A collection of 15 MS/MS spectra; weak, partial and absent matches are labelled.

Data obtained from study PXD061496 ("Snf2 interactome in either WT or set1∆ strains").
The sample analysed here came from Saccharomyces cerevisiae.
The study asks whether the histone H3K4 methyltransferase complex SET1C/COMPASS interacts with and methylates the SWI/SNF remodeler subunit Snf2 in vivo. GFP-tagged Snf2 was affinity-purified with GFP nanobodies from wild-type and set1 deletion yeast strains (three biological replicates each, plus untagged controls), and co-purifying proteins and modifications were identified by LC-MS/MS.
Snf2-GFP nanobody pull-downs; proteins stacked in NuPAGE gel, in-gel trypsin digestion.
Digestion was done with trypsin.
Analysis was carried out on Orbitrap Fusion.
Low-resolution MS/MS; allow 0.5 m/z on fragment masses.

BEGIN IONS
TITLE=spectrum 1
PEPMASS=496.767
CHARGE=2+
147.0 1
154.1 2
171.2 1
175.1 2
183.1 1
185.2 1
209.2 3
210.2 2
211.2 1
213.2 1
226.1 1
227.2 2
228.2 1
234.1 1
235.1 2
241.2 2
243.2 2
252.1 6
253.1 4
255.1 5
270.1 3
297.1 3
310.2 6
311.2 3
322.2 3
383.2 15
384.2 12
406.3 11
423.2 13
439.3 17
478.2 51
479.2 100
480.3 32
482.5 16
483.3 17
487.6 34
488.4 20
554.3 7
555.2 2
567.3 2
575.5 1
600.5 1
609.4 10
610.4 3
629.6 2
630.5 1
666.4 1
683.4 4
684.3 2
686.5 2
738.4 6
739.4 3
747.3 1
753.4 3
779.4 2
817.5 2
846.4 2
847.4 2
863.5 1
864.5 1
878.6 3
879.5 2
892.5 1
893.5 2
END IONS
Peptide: (+27.99)-LLEVAEYK 90%
Molecular formula: C46H73N9O15
Theoretical neutral mass: 991.5226 Da
Matched intensity: 29%
Source protein: Importin subunit alpha (SRP1, Q02821)
Annotation: 487.6 precursor-H2O++, 439.3 y3, 483.3 b4, 384.2 b3, 609.4 y5, 554.3 b5, 738.4 y6, 310.2 y2, 255.1 b2, 683.4 b6, 610.4 y5 13C, 739.4 y6 13C, 846.4 b7, 227.2 a2, 555.2 b5 13C, 847.4 b7 13C, 684.3 b6 13C

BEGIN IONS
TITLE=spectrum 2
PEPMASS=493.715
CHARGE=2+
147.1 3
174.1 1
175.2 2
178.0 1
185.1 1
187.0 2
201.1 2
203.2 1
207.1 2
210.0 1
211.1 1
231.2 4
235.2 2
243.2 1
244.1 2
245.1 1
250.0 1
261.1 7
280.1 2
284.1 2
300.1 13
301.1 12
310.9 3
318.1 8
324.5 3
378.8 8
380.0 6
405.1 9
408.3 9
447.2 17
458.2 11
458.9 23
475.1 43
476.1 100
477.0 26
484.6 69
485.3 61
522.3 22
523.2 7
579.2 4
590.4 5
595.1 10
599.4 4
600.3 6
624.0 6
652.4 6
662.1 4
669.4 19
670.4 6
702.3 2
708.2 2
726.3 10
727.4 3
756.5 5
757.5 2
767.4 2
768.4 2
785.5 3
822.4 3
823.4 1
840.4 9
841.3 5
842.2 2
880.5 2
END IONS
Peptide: (+27.99)-DSSFNFNK 85%; else none of these 15%
Molecular formula: C43H59N11O16
Theoretical neutral mass: 985.4141 Da
Matched intensity: 40%
Source protein: SWI/SNF chromatin-remodeling complex subunit SWI1 (SWI1, P09547)
Annotation: 484.6 precursor-H2O++, 522.3 y4, 669.4 y5, 447.2 b4-H2O, 300.1 b3-H2O, 726.3 b6, 408.3 y3, 840.4 b7, 378.8 y6++, 318.1 b3, 261.1 y2, 523.2 y4 13C, 652.4 y5-NH3, 670.4 y5 13C, 756.5 y6, 841.3 b7 13C, 579.2 b5, 231.2 b2, 727.4 b6 13C, 822.4 b7-H2O, 147.1 y1, 244.1 y2-NH3, 708.2 b6-H2O, 757.5 y6 13C

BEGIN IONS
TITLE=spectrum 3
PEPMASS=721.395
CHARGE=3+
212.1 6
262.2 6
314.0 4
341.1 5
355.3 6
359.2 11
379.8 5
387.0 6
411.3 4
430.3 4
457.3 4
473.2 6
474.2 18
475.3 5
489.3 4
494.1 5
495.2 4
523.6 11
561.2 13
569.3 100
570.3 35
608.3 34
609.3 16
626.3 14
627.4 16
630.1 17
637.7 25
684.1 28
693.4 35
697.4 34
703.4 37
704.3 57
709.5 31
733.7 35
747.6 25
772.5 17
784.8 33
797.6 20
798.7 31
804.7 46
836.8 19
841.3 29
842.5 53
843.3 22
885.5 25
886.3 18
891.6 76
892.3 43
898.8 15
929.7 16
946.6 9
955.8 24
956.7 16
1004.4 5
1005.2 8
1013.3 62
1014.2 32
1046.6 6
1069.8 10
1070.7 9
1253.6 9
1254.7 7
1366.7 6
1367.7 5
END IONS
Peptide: QILQILD(+57.02)QDELVQPPLDK 15%; else QILQILDQD(+57.02)ELVQPPLDK 15%; else QILQILDQDE(+57.02)LVQPPLDK 10%; else none of these 60%
The fragments leave the site open.
Annotation (first sequence): 569.3 y5, 733.7 b12++, 570.3 y5 13C, 697.4 y6, 709.5 b6, 684.1 b11++, 885.5 b15-H2O++, 797.6 b13++, 627.4 b10++, 1253.6 b10, 1254.7 b10 13C, 355.3 b3, 1366.7 b11, 262.2 y2, 1367.7 b11 13C

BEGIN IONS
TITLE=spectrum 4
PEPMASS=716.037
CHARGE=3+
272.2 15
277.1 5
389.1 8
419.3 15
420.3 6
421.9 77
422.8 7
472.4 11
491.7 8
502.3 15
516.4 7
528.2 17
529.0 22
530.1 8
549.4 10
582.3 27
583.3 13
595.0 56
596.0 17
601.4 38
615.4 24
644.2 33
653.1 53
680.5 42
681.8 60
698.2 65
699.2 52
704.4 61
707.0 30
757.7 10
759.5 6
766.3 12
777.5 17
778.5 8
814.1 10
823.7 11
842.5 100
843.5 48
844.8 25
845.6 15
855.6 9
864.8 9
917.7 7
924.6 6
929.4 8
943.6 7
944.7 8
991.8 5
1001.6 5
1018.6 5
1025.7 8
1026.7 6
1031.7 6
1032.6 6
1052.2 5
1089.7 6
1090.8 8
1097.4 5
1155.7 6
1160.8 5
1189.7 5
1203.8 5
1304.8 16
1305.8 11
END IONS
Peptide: KLFILTSNNN(+0.98)GTPYYFPR 80%; else KLFILTSNN(+0.98)NGTPYYFPR 10%
The fragments leave the site open.
Source protein: Small ribosomal subunit protein mS42 (RSM26, P47141)
Annotation (first sequence): 842.5 y6, 421.9 y6++, 653.1 b12++, 843.5 y6 13C, 707.0 y12-H2O++, 582.3 y4, 615.4 b5 or y10++, 1304.8 b12, 502.3 b4, 419.3 y3, 272.2 y2, 583.3 y4 13C, 766.3 y13++, 1305.8 b12 13C, 472.4 y7++, 814.1 y14-H2O++, 549.4 y9-H2O++, 855.6 b15-H2O++, 864.8 b15++, 917.7 b8, 943.6 y7, 516.4 b9++, 1031.7 b9, 420.3 y3 13C, 1203.8 b11

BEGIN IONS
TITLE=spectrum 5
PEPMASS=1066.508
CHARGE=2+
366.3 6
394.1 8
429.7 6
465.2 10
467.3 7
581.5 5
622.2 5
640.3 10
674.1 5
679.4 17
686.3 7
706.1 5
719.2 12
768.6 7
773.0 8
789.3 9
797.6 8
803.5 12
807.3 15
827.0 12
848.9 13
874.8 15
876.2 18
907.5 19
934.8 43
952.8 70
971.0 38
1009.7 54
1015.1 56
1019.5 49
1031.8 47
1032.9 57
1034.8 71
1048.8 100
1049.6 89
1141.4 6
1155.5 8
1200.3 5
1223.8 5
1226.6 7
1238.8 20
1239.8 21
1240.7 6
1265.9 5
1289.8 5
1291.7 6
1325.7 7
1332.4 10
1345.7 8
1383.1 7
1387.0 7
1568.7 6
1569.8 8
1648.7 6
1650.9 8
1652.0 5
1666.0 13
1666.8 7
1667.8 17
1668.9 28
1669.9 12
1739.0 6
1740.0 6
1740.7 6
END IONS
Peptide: PVAAKPDNLANFSNEVAM(+15.99)NN 90%
Molecular formula: C90H142N26O32S
Theoretical neutral mass: 2131.0004 Da
Matched intensity: 15%
Source protein: SWI/SNF global transcription activator complex subunit SWP82 (SWP82, P43554)
Termini: one end was not made by the enzyme
Annotation: 1238.8 b12, 679.4 b7, 1667.8 b16, 807.3 y7, 1666.0 y15, 465.2 y4, 789.3 y7-H2O, 394.1 y3, 1650.9 b16-NH3, 1155.5 y10, 467.3 b5, 1666.8 y15 13C, 1325.7 b13, 1226.6 y11, 1739.0 b17, 1648.7 y15-NH3, 1740.0 b17 13C, 1652.0 b16-NH3 13C

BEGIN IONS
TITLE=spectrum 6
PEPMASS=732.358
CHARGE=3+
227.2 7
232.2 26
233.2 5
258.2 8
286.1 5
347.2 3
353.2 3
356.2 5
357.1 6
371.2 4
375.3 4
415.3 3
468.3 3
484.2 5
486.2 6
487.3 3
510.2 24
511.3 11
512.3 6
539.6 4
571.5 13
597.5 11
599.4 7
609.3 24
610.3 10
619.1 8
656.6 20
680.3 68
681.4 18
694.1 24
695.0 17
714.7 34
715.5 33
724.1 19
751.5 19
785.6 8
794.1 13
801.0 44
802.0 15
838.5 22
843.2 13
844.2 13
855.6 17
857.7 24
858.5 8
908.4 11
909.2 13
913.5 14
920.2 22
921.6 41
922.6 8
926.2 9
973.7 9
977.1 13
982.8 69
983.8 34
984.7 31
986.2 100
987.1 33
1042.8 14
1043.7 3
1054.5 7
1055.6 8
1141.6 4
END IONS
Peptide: DIGAELKREESESAAVYN(+0.98)GR 99%
Molecular formula: C91H147N27O36
Theoretical neutral mass: 2194.0502 Da
Matched intensity: 42%
Source protein: Transcription regulatory protein SNF2 (SNF2, P22082)
Annotation: 982.8 b18++, 680.3 y6, 232.2 y2, 609.3 y5, 510.2 y4, 694.1 y19+++, 838.5 y8, 920.2 y16++, 656.6 y18+++ or y12++, 751.5 y7, 681.4 y6 13C, 855.6 y15++ or a8, 794.1 b15++, 571.5 b10++, 511.3 y4 13C, 610.3 y5 13C, 973.7 b18-H2O++, 258.2 a3, 599.4 b6, 1054.5 y10, 486.2 b5, 357.1 b4, 286.1 b3, 1141.6 b10, 468.3 b5-H2O, 347.2 y3

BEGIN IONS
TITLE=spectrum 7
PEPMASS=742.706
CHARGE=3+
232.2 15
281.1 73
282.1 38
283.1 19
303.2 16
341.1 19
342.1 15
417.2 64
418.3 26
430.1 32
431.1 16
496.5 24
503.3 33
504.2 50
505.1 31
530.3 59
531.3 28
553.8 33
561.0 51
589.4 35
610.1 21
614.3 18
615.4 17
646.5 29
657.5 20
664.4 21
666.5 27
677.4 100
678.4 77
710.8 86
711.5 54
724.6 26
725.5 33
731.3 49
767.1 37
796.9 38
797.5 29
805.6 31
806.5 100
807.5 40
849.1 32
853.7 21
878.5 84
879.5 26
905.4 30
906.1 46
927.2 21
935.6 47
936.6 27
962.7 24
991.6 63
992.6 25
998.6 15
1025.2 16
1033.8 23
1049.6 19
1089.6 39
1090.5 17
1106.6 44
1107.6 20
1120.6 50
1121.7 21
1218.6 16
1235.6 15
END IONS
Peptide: none found

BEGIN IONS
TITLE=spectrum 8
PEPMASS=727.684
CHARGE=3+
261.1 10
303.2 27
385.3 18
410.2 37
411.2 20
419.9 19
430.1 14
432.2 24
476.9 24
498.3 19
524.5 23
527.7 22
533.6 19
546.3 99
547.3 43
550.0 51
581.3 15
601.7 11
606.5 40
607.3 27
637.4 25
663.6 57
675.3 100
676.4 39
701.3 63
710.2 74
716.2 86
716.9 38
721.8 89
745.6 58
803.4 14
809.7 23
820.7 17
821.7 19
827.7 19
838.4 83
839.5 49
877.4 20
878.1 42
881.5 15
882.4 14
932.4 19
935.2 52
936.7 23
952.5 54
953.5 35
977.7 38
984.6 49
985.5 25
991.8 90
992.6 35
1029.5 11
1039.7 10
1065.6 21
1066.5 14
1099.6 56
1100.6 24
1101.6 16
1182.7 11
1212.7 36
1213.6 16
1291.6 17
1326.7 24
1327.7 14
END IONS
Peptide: QALDLYH(+57.02)FALNYENEAGR 70%; else none of these 30%
Annotation: 675.3 y6, 546.3 y5, 991.8 y16++, 721.8 precursor-H2O+++, 838.4 y7, 663.6 b11-H2O++, 952.5 y8, 935.2 y15++, 550.0 b9-H2O++, 839.5 y7 13C, 547.3 y5 13C, 606.5 b10-H2O++, 676.4 y6 13C, 410.2 b4-H2O, 953.5 y8 13C, 303.2 y3, 476.9 y8++, 432.2 y4, 809.7 b13-H2O++, 524.5 y9-H2O++ or b5-NH3, 1065.6 y9, 877.4 y14++, 533.6 y9++, 419.9 y7++, 820.7 y13++, 881.5 b7-NH3, 1066.5 y9 13C

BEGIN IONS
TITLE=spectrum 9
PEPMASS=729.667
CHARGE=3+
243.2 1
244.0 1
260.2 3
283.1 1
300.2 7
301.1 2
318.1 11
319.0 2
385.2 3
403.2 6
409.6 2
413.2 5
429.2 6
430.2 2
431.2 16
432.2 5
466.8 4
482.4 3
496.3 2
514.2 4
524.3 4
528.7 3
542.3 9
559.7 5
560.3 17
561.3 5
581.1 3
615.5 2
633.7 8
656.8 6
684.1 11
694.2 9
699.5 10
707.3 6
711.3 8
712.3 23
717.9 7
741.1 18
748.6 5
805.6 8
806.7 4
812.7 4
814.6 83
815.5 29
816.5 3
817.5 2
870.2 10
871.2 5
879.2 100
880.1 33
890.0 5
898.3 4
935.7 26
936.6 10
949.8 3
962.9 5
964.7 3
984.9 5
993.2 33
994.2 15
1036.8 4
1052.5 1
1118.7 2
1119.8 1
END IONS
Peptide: N(+0.98)SDLEFNTFWDEKGNEIK 90%
Molecular formula: C97H139N23O35
Theoretical neutral mass: 2185.9804 Da
Matched intensity: 55%
Source protein: Actin-like protein ARP9 (ARP9, Q05123)
Annotation: 879.2 y14++, 814.6 y13++ or b13++, 993.2 y16++, 935.7 y15++, 741.1 y12++, 431.2 b4, 684.1 y11++, 318.1 b3, 542.3 b5-H2O, 805.6 b13-H2O++ or y13-H2O++, 300.2 b3-H2O, 707.3 b6, 403.2 a4, 432.2 b4 13C, 413.2 b4-H2O, 466.8 y8++, 260.2 y2, 1118.7 y9, 1119.8 y9 13C

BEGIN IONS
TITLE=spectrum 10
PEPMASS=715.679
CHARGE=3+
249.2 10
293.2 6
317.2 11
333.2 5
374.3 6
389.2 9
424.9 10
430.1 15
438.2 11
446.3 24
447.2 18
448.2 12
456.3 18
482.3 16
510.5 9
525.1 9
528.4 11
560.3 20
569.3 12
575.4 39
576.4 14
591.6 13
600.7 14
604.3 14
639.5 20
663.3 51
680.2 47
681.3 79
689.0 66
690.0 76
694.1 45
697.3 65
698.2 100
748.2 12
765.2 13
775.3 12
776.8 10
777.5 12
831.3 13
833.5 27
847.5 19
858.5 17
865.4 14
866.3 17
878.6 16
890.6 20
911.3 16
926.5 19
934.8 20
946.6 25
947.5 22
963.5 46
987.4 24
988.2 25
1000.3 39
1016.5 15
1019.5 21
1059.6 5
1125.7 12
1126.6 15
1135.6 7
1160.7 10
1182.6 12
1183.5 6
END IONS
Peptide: IYNTEGSVVYEDSLELE(+57.02)K 45%; else IYNTEGSVVYEDSLE(+57.02)LEK 25%; else none of these 30%
The fragments leave the site open.
Annotation (first sequence): 963.5 b9, 575.4 y4, 1000.3 b17++, 446.3 y3, 1019.5 y8, 890.6 y7, 482.3 b9++, 1126.6 b10, 1016.5 y17++, 604.3 b5-NH3, 576.4 y4 13C, 1182.6 y9, 775.3 y6, 249.2 a2, 510.5 y8++, 1183.5 y9 13C, 374.3 b3-NH3, 333.2 y2

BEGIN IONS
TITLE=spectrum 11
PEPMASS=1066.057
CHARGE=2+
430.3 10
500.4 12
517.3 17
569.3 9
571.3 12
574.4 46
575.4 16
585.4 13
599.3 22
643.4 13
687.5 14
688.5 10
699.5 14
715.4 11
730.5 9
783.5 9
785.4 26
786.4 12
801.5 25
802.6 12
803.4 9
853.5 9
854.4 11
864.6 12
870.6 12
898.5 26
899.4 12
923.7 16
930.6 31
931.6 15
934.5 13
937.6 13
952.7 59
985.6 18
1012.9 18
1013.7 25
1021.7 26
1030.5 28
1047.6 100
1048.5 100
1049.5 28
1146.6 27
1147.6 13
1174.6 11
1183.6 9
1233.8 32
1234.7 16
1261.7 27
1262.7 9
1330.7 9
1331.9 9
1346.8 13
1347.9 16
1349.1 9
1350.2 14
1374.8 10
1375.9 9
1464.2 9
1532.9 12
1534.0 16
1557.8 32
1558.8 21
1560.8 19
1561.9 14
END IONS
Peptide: (+27.99)-NLPFVWLSSEENIGSGLLK 85%; else none of these 15%
Molecular formula: C98H151N23O30
Theoretical neutral mass: 2130.0997 Da
Matched intensity: 43%
Source protein: SWI/SNF chromatin-remodeling complex subunit SWI1 (SWI1, P09547)
Annotation: 574.4 y6, 1233.8 y12, 1557.8 b13, 930.6 y9, 1146.6 y11, 898.5 b7, 785.4 b6, 801.5 y8, 599.3 b5, 1558.8 b13 13C, 985.6 b8, 517.3 y5, 575.4 y6 13C, 1234.7 y12 13C, 931.6 y9 13C, 687.5 y7, 1346.8 y13, 1147.6 y11 13C, 899.4 b7 13C, 500.4 b4 or y5-NH3, 1532.9 y14, 571.3 a5, 870.6 a7, 786.4 b6 13C, 802.6 y8 13C, 430.3 y4, 1330.7 b11, 783.5 y8-H2O, 1331.9 b11 13C, 1183.6 b10-H2O

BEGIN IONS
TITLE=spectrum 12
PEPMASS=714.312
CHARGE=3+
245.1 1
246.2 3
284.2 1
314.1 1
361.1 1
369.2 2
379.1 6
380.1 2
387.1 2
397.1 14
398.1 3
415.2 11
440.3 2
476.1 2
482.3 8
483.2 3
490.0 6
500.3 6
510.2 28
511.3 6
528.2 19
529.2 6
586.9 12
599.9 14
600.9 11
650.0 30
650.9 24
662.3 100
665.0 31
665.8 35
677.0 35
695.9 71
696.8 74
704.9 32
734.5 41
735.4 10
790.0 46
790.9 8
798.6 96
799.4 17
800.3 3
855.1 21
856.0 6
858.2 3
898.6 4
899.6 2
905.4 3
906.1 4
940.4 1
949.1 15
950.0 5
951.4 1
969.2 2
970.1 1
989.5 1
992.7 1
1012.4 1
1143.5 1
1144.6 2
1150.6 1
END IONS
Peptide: EDSTIQDSN(+0.98)GDVKNM(+15.99)EDVK 95%
Molecular formula: C84H137N23O40S
Theoretical neutral mass: 2139.9114 Da
Matched intensity: 36%
Source protein: SWI/SNF complex subunit SWI3 (SWI3, P32591)
Annotation: 798.6 y14++, 695.9 b13++, 734.5 y13++, 677.0 y12++, 855.1 y15++, 528.2 b5-H2O, 949.1 y17++, 415.2 b4-H2O, 529.2 b5-H2O 13C, 246.2 y2, 858.2 b8-H2O, 905.4 y16++, 440.3 y7++, 1150.6 y10

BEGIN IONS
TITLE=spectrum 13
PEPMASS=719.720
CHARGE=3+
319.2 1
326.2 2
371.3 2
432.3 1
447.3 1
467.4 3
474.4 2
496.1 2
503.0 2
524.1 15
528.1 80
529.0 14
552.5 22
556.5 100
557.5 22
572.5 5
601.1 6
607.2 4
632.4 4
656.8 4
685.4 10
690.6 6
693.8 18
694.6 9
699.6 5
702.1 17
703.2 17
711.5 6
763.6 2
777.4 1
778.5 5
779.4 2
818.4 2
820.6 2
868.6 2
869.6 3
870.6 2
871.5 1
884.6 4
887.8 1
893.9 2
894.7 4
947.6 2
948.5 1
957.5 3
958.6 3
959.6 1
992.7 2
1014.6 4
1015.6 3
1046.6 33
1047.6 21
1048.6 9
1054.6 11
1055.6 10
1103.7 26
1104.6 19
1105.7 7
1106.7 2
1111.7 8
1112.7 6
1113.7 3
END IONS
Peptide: (+57.02)-TQQHILPEVPPVENFPVR 20%; else TQQHILPEVPPVE(+57.02)NFPVR 10%; else none of these 70%
The fragments leave the site open.
Annotation (first sequence): 528.1 y9++, 1103.7 b9, 552.5 b9++, 1104.6 b9 13C, 1054.6 y9, 601.1 b10++, 778.5 b6, 632.4 y5, 957.5 y8, 763.6 b13++, 779.4 b6 13C, 371.3 y3, 503.0 b8++, 820.6 b14++

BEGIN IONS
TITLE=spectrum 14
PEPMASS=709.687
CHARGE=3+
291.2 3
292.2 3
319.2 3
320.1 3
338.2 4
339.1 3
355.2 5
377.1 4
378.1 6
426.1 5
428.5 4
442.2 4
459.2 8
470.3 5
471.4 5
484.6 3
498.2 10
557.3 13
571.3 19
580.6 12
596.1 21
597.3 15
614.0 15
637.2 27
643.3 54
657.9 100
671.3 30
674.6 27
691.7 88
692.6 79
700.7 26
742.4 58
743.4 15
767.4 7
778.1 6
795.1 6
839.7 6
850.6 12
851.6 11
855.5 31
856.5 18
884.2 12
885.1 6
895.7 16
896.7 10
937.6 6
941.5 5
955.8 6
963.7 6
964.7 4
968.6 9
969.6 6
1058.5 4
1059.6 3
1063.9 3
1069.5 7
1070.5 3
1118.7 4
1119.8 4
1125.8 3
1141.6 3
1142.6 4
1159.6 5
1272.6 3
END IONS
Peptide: ISHSNIDYQTLLANSDHAK 99%
Molecular formula: C91H143N27O32
Theoretical neutral mass: 2126.0392 Da
Matched intensity: 40%
Source protein: Transcription regulatory protein SNF2 (SNF2, P22082)
Termini: one end was not made by the enzyme
Annotation: 742.4 y7, 643.3 y17+++, 855.5 y8, 671.3 y6, 637.2 b11++ or y17-H2O+++, 571.3 b10-H2O++, 856.5 y8 13C, 895.7 y16++, 743.4 y7 13C, 557.3 y5, 580.6 b10++, 968.6 y9, 767.4 b7, 1069.5 y10, 795.1 y14++, 969.6 y9 13C, 355.2 y3, 1159.6 b10, 470.3 y4, 1058.5 b9, 1272.6 b11, 1059.6 b9 13C, 1070.5 y10 13C, 1141.6 b10-H2O

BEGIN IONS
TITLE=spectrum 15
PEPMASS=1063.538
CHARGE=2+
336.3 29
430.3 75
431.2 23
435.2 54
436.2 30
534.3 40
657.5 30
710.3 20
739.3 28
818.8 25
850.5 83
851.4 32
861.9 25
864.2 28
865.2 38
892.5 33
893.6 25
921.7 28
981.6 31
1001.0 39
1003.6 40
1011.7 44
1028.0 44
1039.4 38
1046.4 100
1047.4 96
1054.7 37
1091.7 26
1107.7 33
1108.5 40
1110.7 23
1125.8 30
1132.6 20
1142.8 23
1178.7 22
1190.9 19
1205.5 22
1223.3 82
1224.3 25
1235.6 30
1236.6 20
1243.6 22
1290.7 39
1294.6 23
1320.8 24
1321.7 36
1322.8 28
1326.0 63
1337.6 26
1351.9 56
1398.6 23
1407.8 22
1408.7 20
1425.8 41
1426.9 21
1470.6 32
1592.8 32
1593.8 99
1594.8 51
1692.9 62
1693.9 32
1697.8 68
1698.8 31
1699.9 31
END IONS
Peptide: (+27.99)-HLGVVGEC(+57.02)NIQYALNPVSK 35%; else none of these 65%
Annotation: 430.3 y4, 435.2 b4, 534.3 b5, 1054.7 precursor-H2O++, 1107.7 b10, 1592.8 y14, 657.5 y6, 1235.6 b11, 336.3 b3, 1398.6 b12, 431.2 y4 13C, 1236.6 b11 13C, 1132.6 y10